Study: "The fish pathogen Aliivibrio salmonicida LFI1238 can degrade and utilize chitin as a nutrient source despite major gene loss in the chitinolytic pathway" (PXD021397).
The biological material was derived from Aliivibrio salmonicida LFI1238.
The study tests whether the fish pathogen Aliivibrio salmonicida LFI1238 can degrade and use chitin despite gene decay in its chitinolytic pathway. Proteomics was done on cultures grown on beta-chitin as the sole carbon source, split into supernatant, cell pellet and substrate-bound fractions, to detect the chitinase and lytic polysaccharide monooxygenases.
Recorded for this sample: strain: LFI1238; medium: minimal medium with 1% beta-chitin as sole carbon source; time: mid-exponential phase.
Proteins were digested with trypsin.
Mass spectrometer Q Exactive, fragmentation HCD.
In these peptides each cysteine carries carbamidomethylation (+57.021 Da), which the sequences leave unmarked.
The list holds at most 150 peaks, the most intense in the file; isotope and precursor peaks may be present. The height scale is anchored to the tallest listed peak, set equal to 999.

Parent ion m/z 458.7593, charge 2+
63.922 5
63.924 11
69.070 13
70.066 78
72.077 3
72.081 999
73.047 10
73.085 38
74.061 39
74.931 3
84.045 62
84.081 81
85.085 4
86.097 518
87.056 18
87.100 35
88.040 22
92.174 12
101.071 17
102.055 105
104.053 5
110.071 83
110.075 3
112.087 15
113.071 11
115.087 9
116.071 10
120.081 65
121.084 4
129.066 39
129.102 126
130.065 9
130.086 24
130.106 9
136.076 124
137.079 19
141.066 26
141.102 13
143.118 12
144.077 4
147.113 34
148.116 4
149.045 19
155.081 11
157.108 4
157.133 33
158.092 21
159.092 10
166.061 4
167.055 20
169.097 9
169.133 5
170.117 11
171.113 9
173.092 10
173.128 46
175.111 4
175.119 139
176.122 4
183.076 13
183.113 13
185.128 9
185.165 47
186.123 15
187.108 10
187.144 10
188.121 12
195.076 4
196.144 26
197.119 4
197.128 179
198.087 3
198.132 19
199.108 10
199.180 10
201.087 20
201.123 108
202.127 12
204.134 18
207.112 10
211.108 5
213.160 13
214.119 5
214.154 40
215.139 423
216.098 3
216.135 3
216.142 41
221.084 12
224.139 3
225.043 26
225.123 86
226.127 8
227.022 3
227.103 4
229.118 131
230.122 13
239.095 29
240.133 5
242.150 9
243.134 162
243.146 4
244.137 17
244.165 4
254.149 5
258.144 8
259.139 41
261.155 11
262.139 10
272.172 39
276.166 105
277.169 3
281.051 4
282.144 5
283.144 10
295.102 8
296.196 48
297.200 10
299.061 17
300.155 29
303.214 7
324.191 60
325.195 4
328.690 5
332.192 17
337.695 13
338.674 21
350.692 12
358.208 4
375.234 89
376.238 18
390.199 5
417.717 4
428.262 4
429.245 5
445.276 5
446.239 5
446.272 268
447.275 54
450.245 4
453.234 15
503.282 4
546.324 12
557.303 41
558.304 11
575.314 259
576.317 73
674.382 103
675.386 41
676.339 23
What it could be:
  ELVEAVTR, 99%
Mods: none
Elemental formula: C39H69N11O14
Theoretical neutral mass: 915.5025 Da
Explained intensity: 71%
Bond coverage: 6 of 7
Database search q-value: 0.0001
Species: Aliivibrio salmonicida
Observed mass: 915.504 Da
Interpreted peaks: 175.119 [y1 +R], 276.166 [y2 +T], 375.234 [y3 +V], 446.272 [y4 +A], 575.314 [y5 +E], 674.382 [y6 +V], 337.695 [y6^2], 243.134 [b2 +EL], 157.108 [y1-H2O], 158.092 [y1-NH3], 259.139 [y2-NH3], 358.208 [y3-NH3], 428.262 [y4-H2O], 429.245 [y4-NH3], 557.303 [y5-H2O], 328.690 [y6-H2O^2], 225.123 [b2-H2O], 324.191 [b3-H2O], 453.234 [b4-H2O], 102.055 [a1], 215.139 [a2], 450.245 [precursor-NH3^2], 143.118 [AV-CO internal], 171.113 [AV internal], 173.092 [EA-CO internal], 173.128 [VT-CO internal], 183.076 [EA-H2O internal], 183.113 [VT-H2O internal], 185.165 [LV-CO internal], 201.087 [EA internal], 201.123 [VT internal], 211.108 [VE-H2O internal], 213.160 [LV internal], 229.118 [VE internal], 282.144 [VEA-H2O internal], 300.155 [VEA internal], 72.081 [immonium V], 74.061 [immonium T], 84.045 [immonium E-H2O], 86.097 [immonium L/I], 112.087 [immonium R-NH3], 73.085 [immonium V isotope], 87.100 [immonium L/I isotope], 176.122 [y1 isotope], 202.127 [VT internal isotope], 216.142 [a2 isotope], 226.127 [b2-H2O isotope], 230.122 [VE internal isotope], 244.137 [b2 isotope], 277.169 [y2 isotope], 325.195 [b3-H2O isotope], 376.238 [y3 isotope], 447.275 [y4 isotope], 558.304 [y5-H2O isotope], 576.317 [y5 isotope], 675.386 [y6 isotope]